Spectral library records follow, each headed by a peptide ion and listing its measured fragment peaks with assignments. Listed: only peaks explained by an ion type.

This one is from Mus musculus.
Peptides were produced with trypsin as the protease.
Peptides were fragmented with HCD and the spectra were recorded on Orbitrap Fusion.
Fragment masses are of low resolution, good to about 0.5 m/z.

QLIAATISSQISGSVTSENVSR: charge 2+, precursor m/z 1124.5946
175.13 17 y1
214.24 18 a2
242.12 27 b2
262.21 19 y2
338.29 17 b3-NH3
355.22 31 b3
426.26 19 b4
475.32 17 y4
580.35 27 b6-H2O
598.32 26 b6
691.35 21 y6
693.41 31 b7-H2O
792.40 39 y7
1035.58 44 y10
1115.84 82 parent-H2O^2
1122.54 100 y11
1235.59 49 y12
1236.59 22 y12 isotope
1363.68 26 y13
1450.66 32 y14
1451.68 21 y14 isotope
1537.69 69 y15
1538.68 48 y15 isotope
Conf.: 99%